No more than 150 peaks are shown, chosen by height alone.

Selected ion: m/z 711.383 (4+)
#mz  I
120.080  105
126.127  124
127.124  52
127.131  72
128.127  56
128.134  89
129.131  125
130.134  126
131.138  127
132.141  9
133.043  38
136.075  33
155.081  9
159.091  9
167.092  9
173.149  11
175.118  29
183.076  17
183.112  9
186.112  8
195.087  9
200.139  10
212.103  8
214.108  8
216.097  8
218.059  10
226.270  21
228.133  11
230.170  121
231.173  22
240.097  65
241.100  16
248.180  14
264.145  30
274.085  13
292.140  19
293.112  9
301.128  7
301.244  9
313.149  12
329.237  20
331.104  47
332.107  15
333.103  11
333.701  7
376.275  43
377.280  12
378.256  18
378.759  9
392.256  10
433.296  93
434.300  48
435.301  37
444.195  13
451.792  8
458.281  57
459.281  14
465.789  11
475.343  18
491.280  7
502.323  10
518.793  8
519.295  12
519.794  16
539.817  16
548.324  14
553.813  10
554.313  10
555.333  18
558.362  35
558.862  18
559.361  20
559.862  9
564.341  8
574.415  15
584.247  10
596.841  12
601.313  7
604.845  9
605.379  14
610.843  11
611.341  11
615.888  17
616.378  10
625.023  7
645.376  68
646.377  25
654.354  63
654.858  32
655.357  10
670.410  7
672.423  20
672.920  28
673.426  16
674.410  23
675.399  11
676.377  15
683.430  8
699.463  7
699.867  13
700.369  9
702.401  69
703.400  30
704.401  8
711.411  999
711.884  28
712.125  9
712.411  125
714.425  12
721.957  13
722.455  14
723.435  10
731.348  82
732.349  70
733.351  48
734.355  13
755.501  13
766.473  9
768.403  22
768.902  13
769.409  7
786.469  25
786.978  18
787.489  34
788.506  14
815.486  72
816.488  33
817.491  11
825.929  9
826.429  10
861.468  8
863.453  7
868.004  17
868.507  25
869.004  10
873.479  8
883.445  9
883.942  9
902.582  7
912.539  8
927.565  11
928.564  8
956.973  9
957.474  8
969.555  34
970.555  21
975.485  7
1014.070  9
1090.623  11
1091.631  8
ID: [+229.1629]-RGIGGIFFDDLDSPSK[+229.1629]EEVFR
Confidence: 90%
Modified residues: a TMT 6/10/11-plex tag on the N-terminus and a TMT 6/10/11-plex tag on K16; Theoretical neutral mass: 2841.5067 Da; Backbone bonds with an ion: 10 of 20; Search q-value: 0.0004; Source protein: Oxygen-dependent coproporphyrinogen-III oxidase, mitochondrial (CPOX, P36551); Protein positions: 332-352; Species: Homo sapiens; Neutral mass: 2841.503 Da; Stretches of unproven order: R1-G5, L11-D12, P14-S15, K16-F20
Matched peaks: imm F (120.08); reporter ion (126.13); reporter ion (127.12); reporter ion (127.13); reporter ion (128.13); reporter ion (128.13); reporter ion (129.13); reporter ion (130.13); reporter ion (131.14); reporter ion isotope (132.14); y(1) (175.12); whole tag (230.17); whole tag isotope (231.17); b(6) 2+ (392.26); b(7) 2+ (465.79); y(6) 2+ (518.79); y(7)-NH3 2+ (553.81); y(7)-NH3 2+ isotope (554.31); b(9) 2+ (596.84); y(8) 2+ (610.84); y(8) 2+ isotope (611.34); b(10) 2+ (654.35); b(10) 2+ isotope (654.86); b(10) 2+ 2nd isotope (655.36); b(5) (670.41); b(6)-NH3 (766.47); b(12) 2+ (768.40); b(12) 2+ isotope (768.90); b(12) 2+ 2nd isotope (769.41); y(12) 2+ (825.93); y(12) 2+ isotope (826.43); y(13) 2+ (883.45); y(13) 2+ isotope (883.94); y(14) 2+ (956.97); y(14) 2+ isotope (957.47)

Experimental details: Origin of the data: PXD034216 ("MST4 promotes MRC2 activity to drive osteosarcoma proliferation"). Species of origin: Homo sapiens. Protein cleavage by trypsin. Which instrument and fragmentation? Orbitrap Fusion and HCD.